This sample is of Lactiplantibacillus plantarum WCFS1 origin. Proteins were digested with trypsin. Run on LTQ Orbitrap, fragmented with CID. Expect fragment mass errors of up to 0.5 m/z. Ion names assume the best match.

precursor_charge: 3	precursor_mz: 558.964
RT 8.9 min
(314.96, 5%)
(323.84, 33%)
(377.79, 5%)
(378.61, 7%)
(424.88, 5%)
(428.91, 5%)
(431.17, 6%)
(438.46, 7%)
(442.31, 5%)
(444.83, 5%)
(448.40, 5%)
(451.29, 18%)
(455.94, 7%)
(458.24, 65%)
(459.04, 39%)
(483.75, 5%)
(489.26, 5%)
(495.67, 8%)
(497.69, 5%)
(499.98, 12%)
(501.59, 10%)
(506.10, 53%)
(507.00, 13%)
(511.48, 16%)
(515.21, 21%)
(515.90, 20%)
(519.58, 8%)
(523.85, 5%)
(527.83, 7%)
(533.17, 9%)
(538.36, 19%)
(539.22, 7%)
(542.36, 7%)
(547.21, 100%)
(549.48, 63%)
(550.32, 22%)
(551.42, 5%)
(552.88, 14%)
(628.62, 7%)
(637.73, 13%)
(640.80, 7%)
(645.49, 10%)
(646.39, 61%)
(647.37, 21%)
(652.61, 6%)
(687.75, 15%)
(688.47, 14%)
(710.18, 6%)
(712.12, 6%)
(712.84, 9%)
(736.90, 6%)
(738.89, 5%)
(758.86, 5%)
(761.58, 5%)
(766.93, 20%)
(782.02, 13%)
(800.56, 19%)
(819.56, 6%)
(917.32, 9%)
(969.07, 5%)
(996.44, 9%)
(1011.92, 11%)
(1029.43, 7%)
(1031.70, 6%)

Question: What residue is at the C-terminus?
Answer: Arginine, symbol R.

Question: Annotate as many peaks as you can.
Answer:
448.40,y4
549.48,y5
646.39,y6
323.84,y6++
438.46,y8++
652.61,y12++
766.93,y15++
800.56,b9
451.29,b10++
515.21,b11++
550.32,y5 13C
647.37,y6 13C

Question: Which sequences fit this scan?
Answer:
* AASAANKSVTQPTATTR, confident, 99%

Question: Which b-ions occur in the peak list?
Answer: b9, b10 and b11.

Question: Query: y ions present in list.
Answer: y4, y5, y6, y8, y12 and y15.